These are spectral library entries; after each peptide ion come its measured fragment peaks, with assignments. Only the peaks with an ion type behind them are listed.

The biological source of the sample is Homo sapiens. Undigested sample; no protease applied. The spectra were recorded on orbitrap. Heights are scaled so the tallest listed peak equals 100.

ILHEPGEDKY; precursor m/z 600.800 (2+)
84.080 <20> immonium K-NH3
86.097 <46> immonium L/I
110.072 <55> immonium H
136.076 <14> immonium Y
182.083 <11> y1
199.181 <28> a2
227.176 <3> b2
239.114 <12> int HE-CO
244.130 <16> int DK
249.098 <14> int HE-H2O
251.152 <13> int LH
267.109 <54> int HE
284.124 <5> int EPG
310.178 <14> y2
346.225 <10> b3-H2O
364.236 <50> b3
380.192 <15> int LHE
399.152 <24> int PGED
425.203 <9> y3
465.280 <5> a4
487.714 <5> y8^2
493.278 <38> b4
527.246 <26> int PGEDK
611.263 <4> y5
690.310 <4> y6-H2O
708.320 <100> y6
776.405 <4> b7
819.350 <18> y7-H2O
837.364 <11> y7
891.418 <8> b8
974.414 <10> y8
Confidence: 0.99

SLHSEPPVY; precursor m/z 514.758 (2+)
72.080 <12> immonium V
86.097 <21> immonium L/I
110.072 <58> immonium H
136.076 <81> immonium Y
182.082 <100> y1
189.086 <6> int SE-CO
217.082 <4> int SE
225.098 <3> int HS
320.172 <5> b3-H2O
338.183 <17> b3
407.205 <3> b4-H2O
425.215 <11> b4
451.194 <4> int HSEP
475.253 <3> y4
536.247 <21> b5-H2O
554.255 <39> b5
633.301 <12> b6-H2O
651.310 <73> b6
730.348 <11> b7-H2O
748.358 <22> b7
847.434 <15> b8
Confidence: 0.99

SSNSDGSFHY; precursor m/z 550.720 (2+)
87.056 <47> immonium N
88.040 <10> immonium D
110.072 <100> immonium H
120.081 <15> immonium F
136.076 <59> immonium Y
147.077 <43> a2
157.061 <10> b2-H2O
174.088 <7> int SN-CO
175.072 <28> b2
182.082 <37> y1
202.083 <15> int SN
319.141 <52> y2
466.208 <10> y3
610.262 <37> y5
725.286 <19> y6
812.326 <28> y7
926.364 <16> y8
Confidence: 0.99

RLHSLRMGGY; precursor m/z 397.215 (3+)
86.097 <67> immonium L/I
104.053 <5> immonium M
110.072 <62> immonium H
112.087 <9> immonium R-NH3
136.076 <100> immonium Y
182.082 <44> y1
204.130 <12> b3^2
239.104 <26> y2
242.198 <13> a2
270.193 <26> b2
407.253 <16> b3
583.268 <18> y5
696.351 <20> y6
783.383 <48> y7
990.542 <10> b9-H2O
1008.552 <36> b9
1189.625 <68> parent
Confidence: 0.99